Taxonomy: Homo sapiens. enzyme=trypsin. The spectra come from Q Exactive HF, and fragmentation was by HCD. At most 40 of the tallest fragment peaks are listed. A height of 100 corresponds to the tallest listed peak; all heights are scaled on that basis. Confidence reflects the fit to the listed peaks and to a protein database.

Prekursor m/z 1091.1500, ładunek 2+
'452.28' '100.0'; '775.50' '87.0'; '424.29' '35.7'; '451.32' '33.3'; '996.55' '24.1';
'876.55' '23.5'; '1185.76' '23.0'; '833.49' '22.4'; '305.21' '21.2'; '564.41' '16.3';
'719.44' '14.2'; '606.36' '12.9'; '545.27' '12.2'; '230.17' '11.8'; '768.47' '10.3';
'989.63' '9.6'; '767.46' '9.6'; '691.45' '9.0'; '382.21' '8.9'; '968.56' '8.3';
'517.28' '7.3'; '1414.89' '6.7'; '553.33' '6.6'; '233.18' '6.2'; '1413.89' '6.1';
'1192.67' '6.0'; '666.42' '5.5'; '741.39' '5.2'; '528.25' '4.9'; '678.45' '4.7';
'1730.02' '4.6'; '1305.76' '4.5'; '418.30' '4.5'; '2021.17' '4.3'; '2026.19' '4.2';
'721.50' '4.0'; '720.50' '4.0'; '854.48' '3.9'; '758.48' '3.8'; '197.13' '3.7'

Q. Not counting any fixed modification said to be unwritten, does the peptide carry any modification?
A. Modified: yes (a TMTpro tag on the N-terminus and a TMTpro tag on K14).

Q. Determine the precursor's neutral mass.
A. In daltons, 2180.285, from (m/z − 1.00728) × 2.

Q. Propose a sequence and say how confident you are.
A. (+304.21)-FPGINYPVLTPNLK(+304.21)
Posterior probability: 99%

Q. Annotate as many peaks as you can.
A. 452.28: b1, 775.50: y4, 424.29: a1, 451.32: y1, 996.55: b6, 876.55: y5, 1185.76: y8, 833.49: b5, 305.21: tag ion, 564.41: y2, 719.44: b4, 606.36: b3, 545.27: int. PGINY, 989.63: y6, 691.45: a4, 382.21: int. PGIN, 968.56: a6, 1192.67: b8, 678.45: y3, 1730.02: y13, 1305.76: b9, 758.48: y4-NH3, 197.13: int. PV

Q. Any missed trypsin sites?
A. Zero missed sites.

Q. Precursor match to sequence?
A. That is an error of 0.0 ppm, since the calculated m/z is 1091.1500.

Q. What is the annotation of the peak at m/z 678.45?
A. The ion y3 accounts for m/z 678.45: the last 3 residues (NLK), charge 1+.

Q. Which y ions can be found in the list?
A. y1, y2, y3, y4, y5, y6, y8 and y13.